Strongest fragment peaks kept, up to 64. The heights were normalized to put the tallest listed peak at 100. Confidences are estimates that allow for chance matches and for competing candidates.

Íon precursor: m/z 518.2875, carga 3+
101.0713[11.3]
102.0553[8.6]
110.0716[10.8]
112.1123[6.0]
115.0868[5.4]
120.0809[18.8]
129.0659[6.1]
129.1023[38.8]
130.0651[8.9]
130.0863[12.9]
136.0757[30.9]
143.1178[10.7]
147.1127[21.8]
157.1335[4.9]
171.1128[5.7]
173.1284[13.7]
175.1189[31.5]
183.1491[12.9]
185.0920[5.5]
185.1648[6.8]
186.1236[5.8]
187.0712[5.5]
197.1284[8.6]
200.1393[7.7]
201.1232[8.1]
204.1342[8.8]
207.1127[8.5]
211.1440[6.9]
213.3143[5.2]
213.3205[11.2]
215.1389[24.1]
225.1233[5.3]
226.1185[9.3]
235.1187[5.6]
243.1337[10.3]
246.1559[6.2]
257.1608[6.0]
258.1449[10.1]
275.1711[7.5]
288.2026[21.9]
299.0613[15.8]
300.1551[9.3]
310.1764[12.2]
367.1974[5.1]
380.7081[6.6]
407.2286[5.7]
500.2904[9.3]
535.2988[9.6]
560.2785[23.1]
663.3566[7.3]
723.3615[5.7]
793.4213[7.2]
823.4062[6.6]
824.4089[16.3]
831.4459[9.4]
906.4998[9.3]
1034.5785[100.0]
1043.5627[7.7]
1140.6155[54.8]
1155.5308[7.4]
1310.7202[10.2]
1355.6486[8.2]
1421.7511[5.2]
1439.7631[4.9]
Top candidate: IQ(deam)GIPHLRPTEYK
Probability correct: 0.98
Mods: deamidation on Q2 | Molecular formula: C71H113N19O20 | Intensity explained: 35% | Cleavages seen: 9 of 12 | Precursor neutral mass: 1551.841 Da | Residues whose order the peaks leave open: R8-E11
Annotation:
101.0713[11.3] (?)
102.0553[8.6] (imm E)
110.0716[10.8] (imm H)
112.1123[6.0] (?)
115.0868[5.4] (?)
120.0809[18.8] (?)
129.0659[6.1] (?)
129.1023[38.8] (y1-H2O)
130.0651[8.9] (?)
130.0863[12.9] (y1-NH3)
136.0757[30.9] (imm Y)
143.1178[10.7] (?)
147.1127[21.8] (y1)
157.1335[4.9] (?)
171.1128[5.7] (?)
173.1284[13.7] (?)
175.1189[31.5] (?)
183.1491[12.9] (?)
185.0920[5.5] (?)
185.1648[6.8] (?)
186.1236[5.8] (?)
187.0712[5.5] (?)
197.1284[8.6] (?)
200.1393[7.7] (?)
201.1232[8.1] (?)
204.1342[8.8] (?)
207.1127[8.5] (?)
211.1440[6.9] (?)
213.3143[5.2] (?)
213.3205[11.2] (?)
215.1389[24.1] (a2)
225.1233[5.3] (b2-H2O)
226.1185[9.3] (?)
235.1187[5.6] (?)
243.1337[10.3] (b2)
246.1559[6.2] (?)
257.1608[6.0] (?)
258.1449[10.1] (?)
275.1711[7.5] (?)
288.2026[21.9] (?)
299.0613[15.8] (?)
300.1551[9.3] (b3)
310.1764[12.2] (y2)
367.1974[5.1] (?)
380.7081[6.6] (?)
407.2286[5.7] (?)
500.2904[9.3] (?)
535.2988[9.6] (?)
560.2785[23.1] (?)
663.3566[7.3] (?)
723.3615[5.7] (?)
793.4213[7.2] (y6)
823.4062[6.6] (?)
824.4089[16.3] (?)
831.4459[9.4] (?)
906.4998[9.3] (y7)
1034.5785[100.0] (?)
1043.5627[7.7] (y8)
1140.6155[54.8] (y9)
1155.5308[7.4] (?)
1310.7202[10.2] (y11)
1355.6486[8.2] (?)
1421.7511[5.2] (y12-H2O)
1439.7631[4.9] (y12)

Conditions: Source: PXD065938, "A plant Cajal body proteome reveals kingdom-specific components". Biological source: Nicotiana benthamiana. Conditions of this sample: material: leaf; extract: streptavidin-enriched biotinylated proteins; treatment: biotin labelling; method: Q Exactive HF, top7; pooled peak list. Proteolytic enzyme: trypsin. The peak lists were processed by MaxQuant, which moves fragments of known charge to their 1+ m/z.